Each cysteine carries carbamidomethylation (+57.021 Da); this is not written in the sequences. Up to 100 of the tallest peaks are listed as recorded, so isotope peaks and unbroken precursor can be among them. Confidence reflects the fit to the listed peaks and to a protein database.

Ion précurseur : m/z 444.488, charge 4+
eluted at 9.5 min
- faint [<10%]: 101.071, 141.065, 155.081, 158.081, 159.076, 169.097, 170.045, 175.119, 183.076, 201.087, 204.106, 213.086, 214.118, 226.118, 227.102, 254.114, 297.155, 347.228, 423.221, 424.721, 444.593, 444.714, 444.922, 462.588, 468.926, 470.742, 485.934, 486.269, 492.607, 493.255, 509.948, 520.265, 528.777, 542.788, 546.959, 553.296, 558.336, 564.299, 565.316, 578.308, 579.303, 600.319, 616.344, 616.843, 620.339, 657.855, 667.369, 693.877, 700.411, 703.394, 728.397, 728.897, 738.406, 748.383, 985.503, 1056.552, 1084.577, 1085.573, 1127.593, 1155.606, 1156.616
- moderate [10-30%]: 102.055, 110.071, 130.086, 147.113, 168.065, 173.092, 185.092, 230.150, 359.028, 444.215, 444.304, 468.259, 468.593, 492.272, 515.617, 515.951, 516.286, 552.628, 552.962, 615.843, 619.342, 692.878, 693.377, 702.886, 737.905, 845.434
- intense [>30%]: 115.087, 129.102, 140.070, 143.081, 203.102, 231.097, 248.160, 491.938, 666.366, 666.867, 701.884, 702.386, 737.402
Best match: TEAAATTRKPESNAVTK (confident)
Calculated mass: 1773.9221 Da; From protein: Microtubule-associated protein 4 (MAP4, P27816); Residues: 960-976; Taxon: Homo sapiens; Order not fixed by the main ion series: T1-E2, R8-K9, S12-A14
Ion assignments: y1 at 147.113, y2 at 248.160, y3 at 347.228, y6 at 619.342, y7 at 748.383, y8 at 845.434, y8²⁺ at 423.221, y10²⁺ at 565.316, y11²⁺ at 615.843, y12²⁺ at 666.366, y13²⁺ at 701.884, y13³⁺ at 468.259, y14²⁺ at 737.402, y14³⁺ at 491.938, y15³⁺ at 515.617, b2 at 231.097, y1-H2O at 129.102, y1-NH3 at 130.086, y2-H2O at 230.150, y12-NH3²⁺ at 657.855, y13-H2O²⁺ at 692.878, y14-H2O²⁺ at 728.397, y14-NH3²⁺ at 728.897, b2-H2O at 213.086, a2 at 203.102, int. AA-CO at 115.087, int. AA at 143.081, int. AT-H2O at 155.081, int. AT at 173.092, int. EA-H2O at 183.076, int. EA at 201.087, int. AAA at 214.118, int. PE at 227.102, immonium E at 102.055, a2 isotope at 204.106, y13³⁺ isotope at 468.593, y13³⁺ 2nd isotope at 468.926, y14³⁺ isotope at 492.272, y14³⁺ 2nd isotope at 492.607, y15³⁺ isotope at 515.951, y15³⁺ 2nd isotope at 516.286, y11²⁺ isotope at 616.344, y11²⁺ 2nd isotope at 616.843, y12²⁺ isotope at 666.867, y12²⁺ 2nd isotope at 667.369, y13-H2O²⁺ isotope at 693.377, y13-H2O²⁺ 2nd isotope at 693.877, y13²⁺ isotope at 702.386, y13²⁺ 2nd isotope at 702.886, y13²⁺ 3rd isotope at 703.394, y14²⁺ isotope at 737.905, y14²⁺ 2nd isotope at 738.406

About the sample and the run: The analysed material came from Homo sapiens. Experimental condition: material: right atrium biopsy; clinical group: mitral valve regurgitation; fraction: 11. The protease here was trypsin. Tandem mass spectra were obtained on Q Exactive by means of HCD fragmentation.